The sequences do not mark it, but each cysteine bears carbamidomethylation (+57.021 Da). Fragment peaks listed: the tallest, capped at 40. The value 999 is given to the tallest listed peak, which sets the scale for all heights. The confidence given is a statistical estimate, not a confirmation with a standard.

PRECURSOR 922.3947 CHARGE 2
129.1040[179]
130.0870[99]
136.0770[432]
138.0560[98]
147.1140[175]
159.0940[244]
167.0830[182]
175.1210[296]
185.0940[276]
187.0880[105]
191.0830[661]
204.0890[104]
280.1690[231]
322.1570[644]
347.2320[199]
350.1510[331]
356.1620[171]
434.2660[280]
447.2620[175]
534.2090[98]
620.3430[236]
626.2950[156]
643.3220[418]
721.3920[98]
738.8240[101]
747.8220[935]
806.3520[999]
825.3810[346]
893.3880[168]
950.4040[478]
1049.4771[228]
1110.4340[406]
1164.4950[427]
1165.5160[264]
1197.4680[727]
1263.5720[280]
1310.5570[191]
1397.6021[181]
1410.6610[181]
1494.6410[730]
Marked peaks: 147.11 = y1 +K | 806.35 = y8 | 893.39 = y9 +S | 950.40 = y10 +G | 1110.43 = y11 +C | 1197.47 = y12 +S | 1310.56 = y13 +L | 1397.60 = y14 +S | 1494.64 = y15 +P | 747.82 = y15 2+ | 350.15 = b2 +YW | 129.10 = y1-H2O | 130.09 = y1-NH3 | 738.82 = y15-H2O 2+ | 322.16 = a2 | 167.08 = int. PS-H2O | 185.09 = int. PS | 136.08 = imm. Y | 159.09 = imm. W
Possible identities: {"YWPSLSCGSPSSCNGGK": "99%"}
Chemical formula: C77H114N22O27S2
Share of listed intensity explained: 60%
Precursor neutral mass: 1842.775 Da
Order not fixed by the main ion series: Y1-W2, P10-G16

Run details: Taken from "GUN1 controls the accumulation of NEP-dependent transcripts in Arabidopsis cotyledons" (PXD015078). The sample material stems from Arabidopsis thaliana. Sample details: strain: Col-0; genotype: wild type; material: seedlings (cotyledons); treatment: lincomycin; time: 6 days after sowing; extract: soluble protein fraction. The protease here was trypsin. MS instrument: Q Exactive.